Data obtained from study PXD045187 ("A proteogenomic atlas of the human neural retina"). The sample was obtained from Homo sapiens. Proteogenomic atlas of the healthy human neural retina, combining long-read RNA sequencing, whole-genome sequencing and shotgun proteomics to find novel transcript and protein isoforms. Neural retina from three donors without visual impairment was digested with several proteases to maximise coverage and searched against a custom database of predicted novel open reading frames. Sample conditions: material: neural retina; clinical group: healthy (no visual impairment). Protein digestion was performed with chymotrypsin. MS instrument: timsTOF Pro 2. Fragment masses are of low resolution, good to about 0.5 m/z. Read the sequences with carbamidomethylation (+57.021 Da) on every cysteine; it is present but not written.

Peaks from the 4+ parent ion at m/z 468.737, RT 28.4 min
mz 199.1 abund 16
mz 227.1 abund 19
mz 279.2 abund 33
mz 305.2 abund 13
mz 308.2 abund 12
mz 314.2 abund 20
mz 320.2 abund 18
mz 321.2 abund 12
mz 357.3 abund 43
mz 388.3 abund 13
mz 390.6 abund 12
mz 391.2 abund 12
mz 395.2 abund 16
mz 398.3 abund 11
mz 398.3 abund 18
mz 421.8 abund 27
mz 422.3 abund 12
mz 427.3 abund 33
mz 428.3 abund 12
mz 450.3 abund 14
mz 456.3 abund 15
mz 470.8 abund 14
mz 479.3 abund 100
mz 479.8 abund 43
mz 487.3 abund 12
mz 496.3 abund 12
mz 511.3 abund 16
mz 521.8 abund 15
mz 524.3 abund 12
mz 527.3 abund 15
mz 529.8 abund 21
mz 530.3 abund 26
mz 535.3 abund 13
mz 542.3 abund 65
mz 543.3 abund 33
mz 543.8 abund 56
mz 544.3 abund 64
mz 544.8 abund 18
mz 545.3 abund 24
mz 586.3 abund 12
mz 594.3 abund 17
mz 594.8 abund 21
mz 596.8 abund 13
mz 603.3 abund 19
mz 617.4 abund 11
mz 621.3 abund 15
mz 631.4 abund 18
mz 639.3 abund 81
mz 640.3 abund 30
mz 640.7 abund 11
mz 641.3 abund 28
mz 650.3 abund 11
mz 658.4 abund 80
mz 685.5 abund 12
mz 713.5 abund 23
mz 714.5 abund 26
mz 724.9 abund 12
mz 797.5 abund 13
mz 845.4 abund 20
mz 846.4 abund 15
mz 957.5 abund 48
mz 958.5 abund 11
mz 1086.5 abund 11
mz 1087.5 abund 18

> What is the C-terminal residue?
Histidine (H)

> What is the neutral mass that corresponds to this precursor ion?
1870.919 Da, calculated as (m/z − 1.00728) × 4.

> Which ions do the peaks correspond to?
y2 +AH	227.1
y3 +S	314.2
y4 +L	427.3
y5 +D	542.3
y6 +P	639.3
b3 +KLR	398.3
b6 +FPA	713.5
b6++	357.3
b7++ +E	421.8
b8 +D	957.5
b8++	479.3
b9 +E	1086.5
b9++	543.8
b10++ +F	617.4
y5-H2O	524.3
y6-H2O	621.3
b12-H2O++	714.5
a6	685.5
y6++ or b8+++	320.2
y4 iso1	428.3
y6 iso1	640.3
b8 iso1	958.5

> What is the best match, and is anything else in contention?
KLRFPAEDEFPDLSAH - very high

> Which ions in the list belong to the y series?
y2, y3, y4, y5 and y6.

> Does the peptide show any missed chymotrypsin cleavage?
2, namely after L2 and L13.

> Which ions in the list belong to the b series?
b3, b6, b7, b8, b9 and b10.